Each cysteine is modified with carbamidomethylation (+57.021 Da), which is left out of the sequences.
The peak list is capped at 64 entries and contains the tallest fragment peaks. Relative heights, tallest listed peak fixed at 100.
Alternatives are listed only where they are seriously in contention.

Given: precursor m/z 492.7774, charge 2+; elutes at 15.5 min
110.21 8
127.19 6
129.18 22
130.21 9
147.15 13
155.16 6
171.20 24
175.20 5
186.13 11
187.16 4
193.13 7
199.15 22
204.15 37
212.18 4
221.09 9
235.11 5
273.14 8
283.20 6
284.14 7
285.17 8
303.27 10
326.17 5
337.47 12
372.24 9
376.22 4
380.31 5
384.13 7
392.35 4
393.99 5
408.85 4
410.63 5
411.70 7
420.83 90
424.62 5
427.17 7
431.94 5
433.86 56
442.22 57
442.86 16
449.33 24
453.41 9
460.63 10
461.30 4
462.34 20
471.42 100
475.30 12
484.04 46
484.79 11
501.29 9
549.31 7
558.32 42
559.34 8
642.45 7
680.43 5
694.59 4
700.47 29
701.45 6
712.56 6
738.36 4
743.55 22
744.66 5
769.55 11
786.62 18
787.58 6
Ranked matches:
1. TPGK[+43.0058]GPTVGK, 0.75
2. [+43.0058]-TPGKGPTVGK, 0.15
Localization is not certain.
From protein: Large ribosomal subunit protein uL11 (rplK, A9W8M0) | Position in protein: 98-107
Peak identities (top candidate):
ion	m/z
y1-H2O	129.18
y1	147.15
a2	171.20
y2-H2O	186.13
b2	199.15
y2	204.15
y3-H2O	285.17
y3	303.27
b4	427.17
y9 2+	442.22
precursor-H2O 2+	484.04
y5	501.29
y6	558.32
y6 13C	559.34
y8	786.62
y8 13C	787.58

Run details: This sample is of Methylorubrum extorquens PA1 origin. Experimental condition: strain: PA1; material: bacterial cells. Protein cleavage by trypsin. Data were collected with HCD fragmentation on Orbitrap Fusion. Expect fragment mass errors of up to 0.5 m/z.